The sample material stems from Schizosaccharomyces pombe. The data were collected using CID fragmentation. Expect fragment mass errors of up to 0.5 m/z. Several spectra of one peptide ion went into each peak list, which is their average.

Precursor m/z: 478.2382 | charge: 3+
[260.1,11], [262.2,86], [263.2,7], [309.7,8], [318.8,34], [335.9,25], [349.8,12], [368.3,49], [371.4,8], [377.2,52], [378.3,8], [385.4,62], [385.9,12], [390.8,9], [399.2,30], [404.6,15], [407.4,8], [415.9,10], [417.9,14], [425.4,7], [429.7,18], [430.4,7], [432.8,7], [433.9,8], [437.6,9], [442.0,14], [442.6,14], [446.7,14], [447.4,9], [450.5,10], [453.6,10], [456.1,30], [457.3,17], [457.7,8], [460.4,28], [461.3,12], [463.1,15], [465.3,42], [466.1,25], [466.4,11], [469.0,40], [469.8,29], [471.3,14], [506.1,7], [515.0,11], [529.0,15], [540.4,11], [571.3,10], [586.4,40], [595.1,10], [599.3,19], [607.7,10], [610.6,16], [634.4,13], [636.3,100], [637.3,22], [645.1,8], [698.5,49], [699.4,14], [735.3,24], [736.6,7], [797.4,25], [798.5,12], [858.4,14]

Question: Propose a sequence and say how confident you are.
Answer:
1) YQHGIVVC(+57.02)VDSR (very high)

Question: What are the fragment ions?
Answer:
262.2  y2
377.2  y3
636.3  y5
318.8  y5++
735.3  y6
368.3  y6++
417.9  y7++
599.3  b5
698.5  b6
349.8  b6++
797.4  b7
399.2  b7++
529.0  b9++
586.4  b10++
571.3  y10++ or a5
378.3  y3 M+1
637.3  y5 M+1
699.4  b6 M+1
798.5  b7 M+1